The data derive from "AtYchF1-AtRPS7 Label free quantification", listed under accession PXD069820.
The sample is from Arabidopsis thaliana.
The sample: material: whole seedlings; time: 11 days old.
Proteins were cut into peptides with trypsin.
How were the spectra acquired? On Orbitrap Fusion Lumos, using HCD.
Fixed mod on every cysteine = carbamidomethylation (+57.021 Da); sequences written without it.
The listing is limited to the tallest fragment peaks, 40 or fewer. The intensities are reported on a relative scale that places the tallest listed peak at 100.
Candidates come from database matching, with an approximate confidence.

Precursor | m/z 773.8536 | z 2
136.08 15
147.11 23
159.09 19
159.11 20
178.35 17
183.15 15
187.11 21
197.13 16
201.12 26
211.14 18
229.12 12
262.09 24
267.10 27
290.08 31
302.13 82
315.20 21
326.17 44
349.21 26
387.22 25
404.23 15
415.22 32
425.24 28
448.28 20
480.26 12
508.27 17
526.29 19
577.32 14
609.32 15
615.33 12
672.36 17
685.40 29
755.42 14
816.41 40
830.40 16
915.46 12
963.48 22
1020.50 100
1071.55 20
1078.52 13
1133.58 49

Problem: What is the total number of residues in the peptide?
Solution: The peptide has 13 residues.

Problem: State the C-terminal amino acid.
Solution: Residue: lysine (K).

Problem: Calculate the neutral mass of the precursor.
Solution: By the relation M = (m/z − 1.00728) × 2, M is 1545.693 Da.

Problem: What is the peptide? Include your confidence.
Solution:
1) CEWGVDDPALWAK (high)

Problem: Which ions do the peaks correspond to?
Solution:
  290.08 b2
  685.40 y6
  201.12 y2-NH3
  262.09 a2
  147.11 y1
  1071.55 y10
  159.09 immonium W
  404.23 y3
  915.46 y8

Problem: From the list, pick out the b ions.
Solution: b2.

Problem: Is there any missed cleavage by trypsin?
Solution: Missed cleavages: none.